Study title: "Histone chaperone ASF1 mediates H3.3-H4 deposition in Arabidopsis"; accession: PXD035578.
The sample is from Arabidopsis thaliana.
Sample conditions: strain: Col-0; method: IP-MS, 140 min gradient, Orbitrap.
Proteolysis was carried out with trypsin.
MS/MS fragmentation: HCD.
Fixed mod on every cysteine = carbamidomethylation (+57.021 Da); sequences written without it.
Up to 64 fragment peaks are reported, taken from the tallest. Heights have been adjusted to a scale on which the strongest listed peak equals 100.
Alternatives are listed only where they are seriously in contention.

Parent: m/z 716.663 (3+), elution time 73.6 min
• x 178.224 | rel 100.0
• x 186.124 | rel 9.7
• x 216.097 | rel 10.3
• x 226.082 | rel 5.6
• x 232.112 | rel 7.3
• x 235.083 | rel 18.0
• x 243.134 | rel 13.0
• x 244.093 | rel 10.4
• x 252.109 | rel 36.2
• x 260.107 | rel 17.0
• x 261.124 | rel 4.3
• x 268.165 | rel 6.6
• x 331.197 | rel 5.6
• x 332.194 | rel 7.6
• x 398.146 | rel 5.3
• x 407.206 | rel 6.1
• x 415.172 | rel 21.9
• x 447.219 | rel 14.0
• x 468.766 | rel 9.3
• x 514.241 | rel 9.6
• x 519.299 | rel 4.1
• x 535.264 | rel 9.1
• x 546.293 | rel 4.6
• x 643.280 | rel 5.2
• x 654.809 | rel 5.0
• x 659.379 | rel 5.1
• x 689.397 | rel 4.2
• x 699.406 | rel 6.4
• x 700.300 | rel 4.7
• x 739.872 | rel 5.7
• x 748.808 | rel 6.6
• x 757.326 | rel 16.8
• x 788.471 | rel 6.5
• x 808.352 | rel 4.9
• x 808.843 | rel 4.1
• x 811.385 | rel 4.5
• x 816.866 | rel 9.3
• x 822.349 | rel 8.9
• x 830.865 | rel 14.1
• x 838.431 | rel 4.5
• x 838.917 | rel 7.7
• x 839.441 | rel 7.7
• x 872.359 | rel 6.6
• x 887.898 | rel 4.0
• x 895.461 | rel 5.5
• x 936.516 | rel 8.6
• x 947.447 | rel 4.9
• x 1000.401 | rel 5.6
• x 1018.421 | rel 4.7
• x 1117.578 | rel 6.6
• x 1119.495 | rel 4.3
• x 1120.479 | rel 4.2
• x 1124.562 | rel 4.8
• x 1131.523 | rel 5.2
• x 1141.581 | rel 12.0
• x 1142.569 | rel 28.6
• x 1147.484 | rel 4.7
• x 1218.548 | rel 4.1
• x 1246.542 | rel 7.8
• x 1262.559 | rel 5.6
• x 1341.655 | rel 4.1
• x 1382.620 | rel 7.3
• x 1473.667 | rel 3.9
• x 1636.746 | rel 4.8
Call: NHYVEGGDAGNRENFINEL 99%
Chemical formula: C91H134N28O33 | Calculated mass: 2146.9668 Da | Intensity explained: 31% | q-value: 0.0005 | Neutral mass: 2146.967 Da | Termini: one end was not made by the enzyme | Residues the ladder does not order: N1-H2, A9-G10, N11-F15, I16-L19
Peaks accounted for: 226.082 (int(EGG-H2O)) | 235.083 (b(2)-NH3) | 243.134 (y(2)-H2O) | 244.093 (int(EGG)) | 252.109 (b(2)) | 398.146 (b(3)-NH3) | 415.172 (b(3)) | 514.241 (b(4)) | 643.280 (b(5)) | 700.300 (b(6)) | 748.808 (b(14)-NH3^2) | 757.326 (b(7)) | 822.349 (b(15)-NH3^2) | 830.865 (b(15)^2) | 872.359 (b(8)) | 1000.401 (b(10)) | 1131.523 (y(9)-NH3)